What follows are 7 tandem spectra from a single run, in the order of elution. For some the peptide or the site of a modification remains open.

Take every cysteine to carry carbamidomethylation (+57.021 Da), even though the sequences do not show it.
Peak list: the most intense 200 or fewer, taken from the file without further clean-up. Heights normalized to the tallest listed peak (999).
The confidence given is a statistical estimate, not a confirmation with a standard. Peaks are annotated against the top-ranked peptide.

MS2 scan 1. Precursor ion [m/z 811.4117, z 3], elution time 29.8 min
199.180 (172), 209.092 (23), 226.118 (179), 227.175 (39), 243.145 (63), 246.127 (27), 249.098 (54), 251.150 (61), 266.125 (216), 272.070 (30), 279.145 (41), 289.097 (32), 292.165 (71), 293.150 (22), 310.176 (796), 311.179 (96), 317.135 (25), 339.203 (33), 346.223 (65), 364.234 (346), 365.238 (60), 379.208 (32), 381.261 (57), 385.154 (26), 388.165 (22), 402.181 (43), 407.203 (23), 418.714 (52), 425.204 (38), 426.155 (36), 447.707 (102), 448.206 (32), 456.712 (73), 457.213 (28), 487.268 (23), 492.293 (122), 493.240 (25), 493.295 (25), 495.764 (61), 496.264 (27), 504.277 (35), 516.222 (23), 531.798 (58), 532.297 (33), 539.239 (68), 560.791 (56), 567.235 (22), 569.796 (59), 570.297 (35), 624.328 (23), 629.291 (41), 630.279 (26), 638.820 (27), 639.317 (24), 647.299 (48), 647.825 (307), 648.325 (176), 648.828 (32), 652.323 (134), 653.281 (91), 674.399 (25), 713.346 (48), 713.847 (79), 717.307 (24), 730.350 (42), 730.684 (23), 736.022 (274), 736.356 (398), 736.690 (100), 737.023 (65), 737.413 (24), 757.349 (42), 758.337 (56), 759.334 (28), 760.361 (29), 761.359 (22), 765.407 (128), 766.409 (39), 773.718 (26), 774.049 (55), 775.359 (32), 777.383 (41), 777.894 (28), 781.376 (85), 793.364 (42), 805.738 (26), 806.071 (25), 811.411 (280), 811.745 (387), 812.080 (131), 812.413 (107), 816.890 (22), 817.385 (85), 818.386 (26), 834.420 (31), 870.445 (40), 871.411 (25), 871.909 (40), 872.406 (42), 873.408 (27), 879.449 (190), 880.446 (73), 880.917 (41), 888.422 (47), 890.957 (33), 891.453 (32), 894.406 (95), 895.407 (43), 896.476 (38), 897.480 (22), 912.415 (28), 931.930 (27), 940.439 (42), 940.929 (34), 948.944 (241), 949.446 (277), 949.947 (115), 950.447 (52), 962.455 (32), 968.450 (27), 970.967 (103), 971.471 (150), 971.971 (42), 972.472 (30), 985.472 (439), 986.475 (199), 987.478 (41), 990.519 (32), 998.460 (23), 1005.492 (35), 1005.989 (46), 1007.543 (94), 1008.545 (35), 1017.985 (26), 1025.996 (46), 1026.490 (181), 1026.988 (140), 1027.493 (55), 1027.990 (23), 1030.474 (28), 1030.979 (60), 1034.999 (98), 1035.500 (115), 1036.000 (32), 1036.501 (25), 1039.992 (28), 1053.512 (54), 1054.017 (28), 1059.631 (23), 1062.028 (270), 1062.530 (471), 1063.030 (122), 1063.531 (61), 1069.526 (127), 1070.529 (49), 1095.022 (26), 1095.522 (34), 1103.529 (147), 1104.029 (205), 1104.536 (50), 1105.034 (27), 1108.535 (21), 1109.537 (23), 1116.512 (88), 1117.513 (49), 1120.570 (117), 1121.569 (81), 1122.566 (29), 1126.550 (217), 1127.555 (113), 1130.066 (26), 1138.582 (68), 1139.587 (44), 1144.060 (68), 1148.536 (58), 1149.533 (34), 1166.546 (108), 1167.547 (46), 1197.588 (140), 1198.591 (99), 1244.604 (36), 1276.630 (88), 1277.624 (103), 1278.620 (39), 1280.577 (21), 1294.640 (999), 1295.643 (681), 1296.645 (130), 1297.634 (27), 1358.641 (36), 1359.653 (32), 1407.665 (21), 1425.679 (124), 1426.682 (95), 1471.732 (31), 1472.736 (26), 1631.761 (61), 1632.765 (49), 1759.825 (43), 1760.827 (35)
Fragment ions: 310.176: y2, 425.204: y3, 717.307: y5, 1069.526: y8, 1126.550: y9, 1197.588: y10, 1294.640: y11, 647.825: y11^2+, 1425.679: y12, 713.346: y12^2+, 834.420: y14^2+, 890.957: y15^2+, 970.967: y16^2+, 1034.999: y17^2+, 1103.529: y18^2+, 736.022: y18^3+, 773.718: y19^3+, 227.175: b2, 364.234: b3, 492.293: b4, 652.323: b5, 765.407: b6, 879.449: b7, 1007.543: b8, 504.277: b8^2+, 1138.582: b9, 569.796: b9^2+, 1062.028: b18^2+, 292.165: y2-18, 293.150: y2-17, 1108.535: y9-18, 1276.630: y11-18, 1277.624: y11-17, 638.820: y11-18^2+, 1407.665: y12-18, 962.455: y16-17^2+, 1025.996: y17-18^2+, 1026.490: y17-17^2+, 1095.022: y18-17^2+, 346.223: b3-18, 990.519: b8-17, 495.764: b8-17^2+, 1120.570: b9-18, 560.791: b9-18^2+, 1053.512: b18-17^2+, 199.180: a2, 624.328: a5, 737.413: a6, 805.738: precursor-17^3+, 811.411: precursor^3+, 226.118: PAG internal, 243.145: NK internal, 251.150: IH internal, 266.125: HQ internal, 289.097: QC internal, 379.208: IHQ internal, 388.165: CLN internal, 402.181: QCL internal, 426.155: HQC internal, 487.268: LNKM internal, 516.222: QCLN internal, 539.239: IHQC internal, 760.361: PVRYED internal, 311.179: y2 isotope, 365.238: b3 isotope, 493.295: b4 isotope, 496.264: b8-17^2+ isotope, 570.297: b9^2+ isotope, 639.317: y11-18^2+ isotope, 648.325: y11^2+ isotope, 648.828: y11^2+ 2nd isotope, 713.847: y12^2+ isotope, 736.356: y18^3+ isotope, 736.690: y18^3+ 2nd isotope, 737.023: y18^3+ 3rd isotope, 761.359: PVRYED internal isotope, 766.409: b6 isotope, 774.049: y19^3+ isotope, 806.071: precursor-17^3+ isotope, 811.745: precursor^3+ isotope, 812.080: precursor^3+ 2nd isotope, 812.413: precursor^3+ 3rd isotope, 880.446: b7 isotope, 891.453: y15^2+ isotope, 971.471: y16^2+ isotope, 971.971: y16^2+ 2nd isotope, 972.472: y16^2+ 3rd isotope, 1008.545: b8 isotope, 1026.988: y17-17^2+ isotope, 1027.493: y17-17^2+ 2nd isotope, 1027.990: y17-17^2+ 3rd isotope, 1035.500: y17^2+ isotope, 1036.000: y17^2+ 2nd isotope, 1036.501: y17^2+ 3rd isotope, 1054.017: b18-17^2+ isotope, 1062.530: b18^2+ isotope, 1063.030: b18^2+ 2nd isotope, 1063.531: b18^2+ 3rd isotope, 1070.529: y8 isotope, 1095.522: y18-17^2+ isotope, 1104.029: y18^2+ isotope, 1104.536: y18^2+ 2nd isotope, 1105.034: y18^2+ 3rd isotope, 1109.537: y9-18 isotope, 1121.569: b9-18 isotope, 1122.566: b9-18 2nd isotope, 1127.555: y9 isotope, 1139.587: b9 isotope, 1198.591: y10 isotope, 1278.620: y11-17 isotope, 1295.643: y11 isotope, 1296.645: y11 2nd isotope, 1426.682: y12 isotope
Call: IIHQCLNKMPAGPVRYEDYK (prob. 99%)
From protein: NADH-ubiquinone oxidoreductase 49 kDa subunit-like protein (CTHT_0057080, G0SCG0); Observed mass: 2431.213 Da

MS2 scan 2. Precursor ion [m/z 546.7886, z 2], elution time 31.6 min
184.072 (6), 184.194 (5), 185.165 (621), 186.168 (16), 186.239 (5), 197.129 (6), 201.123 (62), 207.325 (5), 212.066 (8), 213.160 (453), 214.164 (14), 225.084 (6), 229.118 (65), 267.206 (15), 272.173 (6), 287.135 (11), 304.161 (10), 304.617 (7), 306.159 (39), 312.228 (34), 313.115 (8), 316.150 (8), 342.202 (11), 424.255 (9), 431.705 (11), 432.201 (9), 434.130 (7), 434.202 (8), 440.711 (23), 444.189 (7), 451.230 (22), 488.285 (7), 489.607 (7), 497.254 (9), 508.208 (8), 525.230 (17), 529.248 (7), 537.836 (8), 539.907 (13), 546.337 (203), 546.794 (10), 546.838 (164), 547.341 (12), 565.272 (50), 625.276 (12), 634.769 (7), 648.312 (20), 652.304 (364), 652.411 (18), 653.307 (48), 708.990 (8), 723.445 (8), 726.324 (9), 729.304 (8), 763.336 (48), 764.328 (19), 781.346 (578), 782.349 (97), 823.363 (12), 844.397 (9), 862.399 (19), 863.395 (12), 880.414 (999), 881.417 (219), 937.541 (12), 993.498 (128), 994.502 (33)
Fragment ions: 304.161: y2, 451.230: y3, 565.272: y4, 652.304: y5, 781.346: y6, 880.414: y7, 440.711: y7^2+, 993.498: y8, 497.254: y8^2+, 213.160: b2, 312.228: b3, 287.135: y2-17, 434.202: y3-17, 763.336: y6-18, 862.399: y7-18, 431.705: y7-18^2+, 432.201: y7-17^2+, 185.165: a2, 201.123: VE-28 internal, 229.118: VE internal, 316.150: VES internal, 342.202: LVE internal, 186.168: a2 isotope, 214.164: b2 isotope, 653.307: y5 isotope, 782.349: y6 isotope, 863.395: y7-18 isotope, 881.417: y7 isotope, 994.502: y8 isotope
Call: VLVESNFER (prob. 99%)
From protein: Exocyst complex component SEC5 (CTHT_0033650, G0S5U5); Observed mass: 1091.563 Da

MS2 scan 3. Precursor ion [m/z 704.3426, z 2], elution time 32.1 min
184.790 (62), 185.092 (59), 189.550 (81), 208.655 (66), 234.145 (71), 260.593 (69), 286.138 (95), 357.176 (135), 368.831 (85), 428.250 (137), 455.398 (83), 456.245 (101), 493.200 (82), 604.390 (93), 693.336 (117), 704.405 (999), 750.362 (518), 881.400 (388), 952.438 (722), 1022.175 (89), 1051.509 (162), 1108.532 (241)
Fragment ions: 234.145: y2, 693.336: y7, 750.362: y8, 881.400: y9, 952.438: y10, 1051.509: y11, 1108.532: y12, 357.176: b4, 456.245: b5, 428.250: a5, 286.138: DIG internal
Call: ADIGVAMGSGTDVSK (prob. 99%)
From protein: Calcium-transporting ATPase (CTHT_0054200, G0SBN4); Observed mass: 1406.671 Da

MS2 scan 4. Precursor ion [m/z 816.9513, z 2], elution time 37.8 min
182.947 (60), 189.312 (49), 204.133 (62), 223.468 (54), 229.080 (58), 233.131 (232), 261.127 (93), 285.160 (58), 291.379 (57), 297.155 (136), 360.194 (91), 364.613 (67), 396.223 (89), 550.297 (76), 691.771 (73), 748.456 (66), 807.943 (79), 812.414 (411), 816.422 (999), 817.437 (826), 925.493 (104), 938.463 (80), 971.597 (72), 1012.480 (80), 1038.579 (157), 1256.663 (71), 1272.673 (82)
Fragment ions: 812.414: y8, 925.493: y9, 1038.579: y10, 297.155: b3, 807.943: precursor-18^2+, 396.223: PAQV internal
Call: QAPAQVLLPAPAAEEK (prob. 90%)
From protein: Association with the SNF1 complex (ASC) domain-containing protein (CTHT_0067750, G0SGV9); Observed mass: 1631.888 Da

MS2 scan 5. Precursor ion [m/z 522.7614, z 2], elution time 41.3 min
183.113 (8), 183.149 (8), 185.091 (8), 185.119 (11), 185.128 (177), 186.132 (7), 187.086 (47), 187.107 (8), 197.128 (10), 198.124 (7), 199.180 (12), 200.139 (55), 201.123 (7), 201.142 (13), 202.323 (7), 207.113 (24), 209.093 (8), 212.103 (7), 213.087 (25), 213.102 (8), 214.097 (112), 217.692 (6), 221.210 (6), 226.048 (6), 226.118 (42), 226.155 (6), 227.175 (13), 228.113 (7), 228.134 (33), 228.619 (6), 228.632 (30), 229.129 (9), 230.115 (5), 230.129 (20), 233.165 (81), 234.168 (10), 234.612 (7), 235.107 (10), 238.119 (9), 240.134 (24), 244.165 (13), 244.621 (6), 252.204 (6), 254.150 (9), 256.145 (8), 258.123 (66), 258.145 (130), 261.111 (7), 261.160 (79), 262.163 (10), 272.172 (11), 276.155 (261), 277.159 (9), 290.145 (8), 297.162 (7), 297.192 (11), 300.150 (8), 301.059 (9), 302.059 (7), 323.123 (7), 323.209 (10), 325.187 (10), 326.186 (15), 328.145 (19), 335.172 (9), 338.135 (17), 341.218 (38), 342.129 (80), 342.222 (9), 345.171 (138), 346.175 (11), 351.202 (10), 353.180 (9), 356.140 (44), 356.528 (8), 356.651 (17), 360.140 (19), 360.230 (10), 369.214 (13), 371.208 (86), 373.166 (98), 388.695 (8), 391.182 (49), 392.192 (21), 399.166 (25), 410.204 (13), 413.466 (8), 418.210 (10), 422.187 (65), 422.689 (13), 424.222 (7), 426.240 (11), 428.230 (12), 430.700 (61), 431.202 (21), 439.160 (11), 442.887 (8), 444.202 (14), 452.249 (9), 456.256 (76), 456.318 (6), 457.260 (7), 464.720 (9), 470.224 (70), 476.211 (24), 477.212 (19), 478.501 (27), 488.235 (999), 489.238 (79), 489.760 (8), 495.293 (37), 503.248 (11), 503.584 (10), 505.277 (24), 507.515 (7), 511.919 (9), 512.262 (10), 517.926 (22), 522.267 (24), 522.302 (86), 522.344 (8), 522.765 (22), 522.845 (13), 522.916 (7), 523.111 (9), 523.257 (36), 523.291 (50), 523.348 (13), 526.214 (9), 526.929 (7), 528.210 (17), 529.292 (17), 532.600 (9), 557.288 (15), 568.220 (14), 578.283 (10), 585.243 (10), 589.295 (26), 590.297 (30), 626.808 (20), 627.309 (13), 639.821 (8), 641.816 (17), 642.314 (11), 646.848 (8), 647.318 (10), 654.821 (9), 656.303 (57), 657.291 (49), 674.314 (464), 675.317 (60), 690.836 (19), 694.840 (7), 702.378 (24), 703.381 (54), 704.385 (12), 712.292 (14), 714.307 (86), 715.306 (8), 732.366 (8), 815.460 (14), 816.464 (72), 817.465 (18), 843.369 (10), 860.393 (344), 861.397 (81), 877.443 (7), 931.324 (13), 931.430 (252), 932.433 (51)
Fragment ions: 276.155: y2, 391.182: y3, 488.235: y4, 244.621: y4^2+, 674.314: y5, 860.393: y6, 430.700: y6^2+, 931.430: y7, 185.128: b2, 371.208: b3, 557.288: b4, 258.145: y2-18, 470.224: y4-18, 656.303: y5-18, 657.291: y5-17, 843.369: y6-17, 422.187: y6-17^2+, 529.292: a4, 522.765: precursor^2+, 185.091: PD-28 internal, 213.087: PD internal, 230.129: AW-28 internal, 258.123: AW internal, 342.129: PDE internal, 345.171: WW-28 internal, 373.166: WW internal, 399.166: WPD internal, 444.202: AWW internal, 528.210: WPDE internal, 585.243: WWPD internal, 186.132: b2 isotope, 277.159: y2 isotope, 346.175: WW-28 internal isotope, 422.689: y6-17^2+ isotope, 431.202: y6^2+ isotope, 489.238: y4 isotope, 675.317: y5 isotope, 861.397: y6 isotope, 932.433: y7 isotope
Call: LAWWPDEK (prob. 99%)
From protein: AAA+ ATPase domain-containing protein (CTHT_0001250, G0RZ07); Observed mass: 1043.508 Da

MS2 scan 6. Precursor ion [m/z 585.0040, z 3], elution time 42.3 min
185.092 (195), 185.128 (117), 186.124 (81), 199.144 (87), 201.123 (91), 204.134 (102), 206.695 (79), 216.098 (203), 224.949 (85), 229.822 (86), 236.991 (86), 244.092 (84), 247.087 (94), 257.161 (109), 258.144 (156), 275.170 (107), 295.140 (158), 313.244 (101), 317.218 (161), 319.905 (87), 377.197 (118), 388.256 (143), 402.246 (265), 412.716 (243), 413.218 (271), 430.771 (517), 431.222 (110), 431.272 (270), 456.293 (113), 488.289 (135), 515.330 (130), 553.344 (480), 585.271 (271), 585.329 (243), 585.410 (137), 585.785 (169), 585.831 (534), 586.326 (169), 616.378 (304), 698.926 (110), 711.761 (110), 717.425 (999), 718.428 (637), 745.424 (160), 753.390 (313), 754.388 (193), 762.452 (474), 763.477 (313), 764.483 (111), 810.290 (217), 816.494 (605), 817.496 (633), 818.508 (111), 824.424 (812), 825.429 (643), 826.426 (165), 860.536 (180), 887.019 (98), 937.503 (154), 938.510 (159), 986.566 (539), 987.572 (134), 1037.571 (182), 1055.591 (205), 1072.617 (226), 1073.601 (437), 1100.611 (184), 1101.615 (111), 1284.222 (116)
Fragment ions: 402.246: y3, 515.330: y4, 616.378: y5, 717.425: y6, 816.494: y7, 431.222: b5, 753.390: b9, 377.197: b9^2+, 824.424: b10, 412.716: b10^2+, 937.503: b11, 413.218: b5-18, 718.428: y6 isotope, 754.388: b9 isotope, 817.496: y7 isotope, 825.429: b10 isotope, 826.426: b10 2nd isotope, 938.510: b11 isotope
Call: GSGKTPPGAAIVTTLLNR (prob. 90%)
From protein: Fumarate reductase (CTHT_0047930, G0SAV6); Observed mass: 1751.990 Da

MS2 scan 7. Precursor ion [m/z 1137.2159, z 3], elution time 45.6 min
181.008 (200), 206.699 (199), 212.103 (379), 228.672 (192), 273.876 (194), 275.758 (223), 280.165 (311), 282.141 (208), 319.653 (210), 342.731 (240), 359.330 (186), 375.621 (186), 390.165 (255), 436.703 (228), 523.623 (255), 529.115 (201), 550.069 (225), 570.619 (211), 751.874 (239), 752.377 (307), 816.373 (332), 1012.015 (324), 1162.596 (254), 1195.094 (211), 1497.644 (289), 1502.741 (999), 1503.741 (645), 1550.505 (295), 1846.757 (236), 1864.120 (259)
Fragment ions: 1162.596: y9, 1502.741: y13, 751.874: y13^2+, 212.103: b2, 1497.644: b14, 752.377: y13^2+ isotope, 1503.741: y13 isotope
Call: NPSPGDNPPLEYTDPVTIPAGDIADNPYWKR (prob. 60%)
Observed mass: 3408.626 Da

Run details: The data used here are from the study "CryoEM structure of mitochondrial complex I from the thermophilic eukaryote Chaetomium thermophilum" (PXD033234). Sample origin: Thermochaetoides thermophila. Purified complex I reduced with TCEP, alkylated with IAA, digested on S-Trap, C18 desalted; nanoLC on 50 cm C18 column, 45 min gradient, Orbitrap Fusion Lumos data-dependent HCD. Experimental condition: material: purified mitochondrial complex I. Protein cleavage by trypsin. The measurements used Orbitrap Fusion Lumos as the mass spectrometer and HCD for fragmentation.